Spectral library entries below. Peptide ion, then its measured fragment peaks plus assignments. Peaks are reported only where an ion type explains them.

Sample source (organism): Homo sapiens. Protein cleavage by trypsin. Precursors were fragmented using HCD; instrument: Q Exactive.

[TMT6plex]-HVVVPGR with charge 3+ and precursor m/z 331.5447
```
155.08 40 internal PG
158.09 70 y1-NH3
165.10 53 y3++
171.15 67 internal VV-CO
175.12 347 y1
184.12 75 b1++
199.14 22 internal VV
215.11 64 y2-NH3
230.17 324 tag ion
232.14 87 y2
233.65 61 b2++
311.18 39 y3-H2O
312.17 185 y3-NH3
329.19 614 y3
339.23 190 a1
367.23 999 b1
411.23 19 y4-NH3
428.26 215 y4
438.30 79 a2
466.30 600 b2
527.33 84 y5
537.37 25 a3
565.37 116 b3
```
Estimated probability: 99%

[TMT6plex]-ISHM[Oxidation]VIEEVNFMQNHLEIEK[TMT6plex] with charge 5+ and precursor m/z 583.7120
```
120.08 762 imm F
230.17 999 tag ion
343.25 126 b1
376.27 979 y1
430.28 118 b2
499.30 118 y6++
505.32 690 y2
567.34 134 b3
611.84 158 y8-NH3++
618.40 464 y3
685.87 116 y9++
729.43 143 y4-H2O
747.44 523 y4
860.53 334 y5
```
Estimated probability: 95%
Other candidates: [TMT6plex]-ISHMVIEEVNFM[Oxidation]QNHLEIEK[TMT6plex] (confidence 5%)